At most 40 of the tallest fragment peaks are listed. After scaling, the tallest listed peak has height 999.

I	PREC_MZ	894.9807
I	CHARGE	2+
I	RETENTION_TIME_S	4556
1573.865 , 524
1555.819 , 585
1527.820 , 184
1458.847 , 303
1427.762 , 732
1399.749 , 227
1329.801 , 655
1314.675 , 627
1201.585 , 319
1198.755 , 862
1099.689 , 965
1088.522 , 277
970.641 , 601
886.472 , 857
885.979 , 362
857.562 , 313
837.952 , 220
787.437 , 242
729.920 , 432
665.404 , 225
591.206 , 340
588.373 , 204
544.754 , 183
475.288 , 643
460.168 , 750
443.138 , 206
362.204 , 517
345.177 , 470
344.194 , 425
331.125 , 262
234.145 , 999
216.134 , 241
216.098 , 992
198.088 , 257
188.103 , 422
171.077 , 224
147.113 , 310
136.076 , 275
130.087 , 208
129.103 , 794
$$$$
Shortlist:
  NTDEMVELRILLQSK [firm]
Chemical formula: C76H133N21O26S
Explained intensity: 94%
Bond coverage: 14 of 14
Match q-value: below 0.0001
Protein's organism: Mus musculus
Neutral mass: 1787.947 Da
Order not fixed by the main ion series: none
Peak annotations:
147.113	y1
234.145	y2
362.204	y3
475.288	y4
588.373	y5
857.562	y7
970.641	y8
1099.689	y9
1198.755	y10
1329.801	y11
665.404	y11++
1458.847	y12
729.920	y12++
1573.865	y13
787.437	y13++
837.952	y14++
216.098	b2
331.125	b3
460.168	b4
591.206	b5
544.754	b9++
1201.585	b10
1314.675	b11
1427.762	b12
1555.819	b13
129.103	y1-H2O
130.087	y1-NH3
216.134	y2-H2O
344.194	y3-H2O
345.177	y3-NH3
198.088	b2-H2O
443.138	b4-NH3
188.103	a2
1527.820	a13
885.979	precursor-H2O++
886.472	precursor-NH3++

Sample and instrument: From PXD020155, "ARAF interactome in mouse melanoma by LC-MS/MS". organism=Mus musculus. Experimental condition: strain: NRAS-mutated mouse melanoma cells; material: cultured melanoma cells; medium: HAM F-12 with 10% fetal bovine serum; extract: anti-ARAF immunoprecipitation, on-bead tryptic digest. Cleaved with trypsin. Instrument = Q Exactive HF-X; fragmentation = HCD.